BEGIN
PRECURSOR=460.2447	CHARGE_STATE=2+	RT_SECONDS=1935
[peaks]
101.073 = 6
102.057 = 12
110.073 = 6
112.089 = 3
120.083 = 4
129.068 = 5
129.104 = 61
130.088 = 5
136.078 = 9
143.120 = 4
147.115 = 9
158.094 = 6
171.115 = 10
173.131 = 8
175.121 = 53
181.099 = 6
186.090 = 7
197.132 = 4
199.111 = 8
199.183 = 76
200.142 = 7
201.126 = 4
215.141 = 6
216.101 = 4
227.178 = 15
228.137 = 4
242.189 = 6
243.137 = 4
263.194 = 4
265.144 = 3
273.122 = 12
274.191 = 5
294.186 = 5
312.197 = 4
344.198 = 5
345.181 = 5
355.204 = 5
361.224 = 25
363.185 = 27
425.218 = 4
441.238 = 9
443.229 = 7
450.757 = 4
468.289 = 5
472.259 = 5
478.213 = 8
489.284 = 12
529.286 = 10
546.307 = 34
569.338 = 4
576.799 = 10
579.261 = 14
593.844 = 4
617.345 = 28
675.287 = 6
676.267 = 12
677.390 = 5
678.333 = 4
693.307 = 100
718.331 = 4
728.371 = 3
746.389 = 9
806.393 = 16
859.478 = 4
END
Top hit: IINTDMGR (99%)
PTMs: none
Explained intensity: 43%
Bond coverage: 6 of 7
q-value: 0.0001
Order taken from the database: M6-G7
Labelled peaks:
112.089,Imm-R-NH3
158.094,y1-NH3
175.121,y1
199.183,a2
200.142,int. IN-CO
216.101,int. NT
227.178,b2
228.137,int. IN
363.185,y3
478.213,y4
579.261,y5
693.307,y6
806.393,y7

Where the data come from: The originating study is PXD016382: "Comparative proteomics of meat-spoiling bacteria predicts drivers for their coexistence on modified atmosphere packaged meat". Recorded for this sample: material: bacterial cells; medium: meat simulation medium; time: exponential growth phase. Digest: trypsin. How were the spectra acquired? On Q Exactive HF-X, using HCD.